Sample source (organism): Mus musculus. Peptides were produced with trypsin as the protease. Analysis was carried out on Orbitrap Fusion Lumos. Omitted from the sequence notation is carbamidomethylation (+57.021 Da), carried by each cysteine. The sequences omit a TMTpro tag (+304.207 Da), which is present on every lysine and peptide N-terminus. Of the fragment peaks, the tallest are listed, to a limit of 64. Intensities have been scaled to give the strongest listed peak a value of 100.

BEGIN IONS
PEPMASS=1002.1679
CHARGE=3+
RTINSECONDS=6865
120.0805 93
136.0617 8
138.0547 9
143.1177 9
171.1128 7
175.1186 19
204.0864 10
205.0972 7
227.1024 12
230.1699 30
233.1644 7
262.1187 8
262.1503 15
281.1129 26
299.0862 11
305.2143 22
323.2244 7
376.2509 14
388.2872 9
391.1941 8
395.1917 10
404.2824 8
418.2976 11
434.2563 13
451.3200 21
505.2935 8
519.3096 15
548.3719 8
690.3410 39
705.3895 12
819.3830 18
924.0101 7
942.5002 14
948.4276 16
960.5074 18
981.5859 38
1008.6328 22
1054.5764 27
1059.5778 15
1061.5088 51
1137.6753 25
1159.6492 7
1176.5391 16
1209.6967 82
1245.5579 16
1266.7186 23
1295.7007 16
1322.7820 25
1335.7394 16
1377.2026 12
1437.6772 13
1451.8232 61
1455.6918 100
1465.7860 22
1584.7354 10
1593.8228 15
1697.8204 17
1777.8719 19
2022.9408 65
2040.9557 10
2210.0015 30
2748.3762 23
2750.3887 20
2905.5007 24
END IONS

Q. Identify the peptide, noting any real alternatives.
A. {"EKDLDLEPLS(+79.97)DLEEGLEESR": 0.99}

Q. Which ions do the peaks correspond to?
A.
- 143.1177: internal-GL-CO
- 171.1128: internal-GL
- 175.1186: y1
- 227.1024: internal-EP
- 262.1503: y2
- 305.2143: intact tag
- 391.1941: y3
- 434.2563: b1
- 690.3410: y6
- 819.3830: y7
- 948.4276: y8
- 981.5859: b3
- 1061.5088: y9
- 1176.5391: y10
- 1209.6967: b5
- 1245.5579: y11-H3PO4
- 1322.7820: b6
- 1451.8232: b7
- 1455.6918: y13-H3PO4
- 1584.7354: y14-H3PO4
- 1697.8204: y15-H3PO4
- 2040.9557: y18-H3PO4

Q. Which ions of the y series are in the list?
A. y1, y2, y3, y6, y7, y8, y9 and y10.

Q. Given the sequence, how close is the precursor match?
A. We calculate m/z 1002.1680, so the error is -0.1 ppm.

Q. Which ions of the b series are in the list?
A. b1, b3, b5, b6 and b7.